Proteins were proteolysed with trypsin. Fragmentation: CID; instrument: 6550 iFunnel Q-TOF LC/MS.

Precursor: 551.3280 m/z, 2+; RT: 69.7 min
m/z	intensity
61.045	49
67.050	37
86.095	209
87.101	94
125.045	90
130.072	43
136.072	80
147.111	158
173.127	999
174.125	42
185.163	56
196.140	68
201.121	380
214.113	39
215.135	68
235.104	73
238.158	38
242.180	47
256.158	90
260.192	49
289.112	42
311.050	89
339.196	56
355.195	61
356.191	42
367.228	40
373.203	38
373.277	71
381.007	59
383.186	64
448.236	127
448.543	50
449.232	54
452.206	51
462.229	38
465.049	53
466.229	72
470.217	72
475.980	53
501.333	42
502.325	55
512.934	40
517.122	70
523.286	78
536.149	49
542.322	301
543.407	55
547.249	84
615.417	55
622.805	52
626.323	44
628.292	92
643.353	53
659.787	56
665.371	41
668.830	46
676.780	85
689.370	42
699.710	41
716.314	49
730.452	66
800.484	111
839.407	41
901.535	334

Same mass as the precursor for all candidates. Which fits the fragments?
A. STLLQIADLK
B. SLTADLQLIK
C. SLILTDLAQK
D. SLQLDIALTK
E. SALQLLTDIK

SLTADLQLIK, candidate B.

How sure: 0.99
Assignments:
* 86.095 = L/I immonium
* 147.111 = y1
* 173.127 = a2
* 201.121 = b2
* 215.135 = int LT
* 260.192 = y2
* 355.195 = b4-H2O
* 373.203 = b4
* 373.277 = y3
* 470.217 = b5-H2O
* 501.333 = y4
* 542.322 = parent-H2O²⁺
* 800.484 = y7
* 901.535 = y8